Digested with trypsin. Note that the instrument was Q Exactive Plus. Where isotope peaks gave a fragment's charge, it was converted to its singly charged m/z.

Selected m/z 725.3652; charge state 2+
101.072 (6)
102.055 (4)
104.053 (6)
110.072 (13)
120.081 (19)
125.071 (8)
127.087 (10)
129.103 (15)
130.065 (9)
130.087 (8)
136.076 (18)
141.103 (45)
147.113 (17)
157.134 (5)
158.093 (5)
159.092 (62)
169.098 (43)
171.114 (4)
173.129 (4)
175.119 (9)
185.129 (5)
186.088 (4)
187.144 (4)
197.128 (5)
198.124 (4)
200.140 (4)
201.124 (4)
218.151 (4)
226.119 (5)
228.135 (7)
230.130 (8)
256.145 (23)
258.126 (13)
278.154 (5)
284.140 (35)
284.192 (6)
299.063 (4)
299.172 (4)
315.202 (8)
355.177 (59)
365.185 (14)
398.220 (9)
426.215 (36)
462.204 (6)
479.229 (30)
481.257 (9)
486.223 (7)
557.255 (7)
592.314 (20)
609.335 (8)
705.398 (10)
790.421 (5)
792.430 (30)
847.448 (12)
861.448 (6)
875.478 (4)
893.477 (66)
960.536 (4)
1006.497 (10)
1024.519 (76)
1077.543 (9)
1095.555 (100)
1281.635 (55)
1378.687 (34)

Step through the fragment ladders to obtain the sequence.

The 2+ precursor ion, m/z 725.3652, has neutral mass 1448.716 Da.

y series, C-terminal residue first, counted from water plus a proton (19.018):
y1 147.113: +128.095 = K
y2 278.154: +131.041 = M
y3 365.185: +87.031 = S
y4 479.229: +114.044 = N
y5 592.314: +113.085 = L/I
y6 705.398: +113.084 = L/I
y7 792.430: +87.032 = S
y8 893.477: +101.047 = T
y9 1024.519: +131.042 = M
y10 1095.555: +71.036 = A
y11 1281.635: +186.080 = W
y12 1378.687: +97.052 = P
From the last y ion to the whole peptide (MH+): 71.04 = A

For the b series, read from the N-terminus and start from a proton (1.007):
b2 169.098: +168.091 = maybe A + P; order not shown
b3 355.177: +186.079 = W
b4 426.215: +71.038 = A
b5 557.255: +131.040 = M

Result: APWAMTSLINSMK, 1448.716 Da (calculated). The ladders do not distinguish L from I.

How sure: near certain
Fragment annotation: y10+ = 1095.555, y9+ = 1024.519, y8+ = 893.477, immonium W = 159.092, b3+ = 355.177, y11+ = 1281.635, a2+ = 141.103, b2+ = 169.098, b4+ = 426.215, int PW = 284.140, y12+ = 1378.687, y7+ = 792.430, y4+ = 479.229, int PW-CO = 256.145, y5+ = 592.314, y1+ = 147.113, y1-H2O+ = 129.103, y3+ = 365.185, int WA = 258.126, y6+ = 705.398, y10-H2O+ = 1077.543, a4+ = 398.220, y1-NH3+ = 130.087, int WA-CO = 230.130, b5+ = 557.255, int IN = 228.135, immonium M = 104.053, y4-NH3+ = 462.204, y2+ = 278.154, int SL = 201.124, int SL-CO = 173.129, int IN-CO = 200.140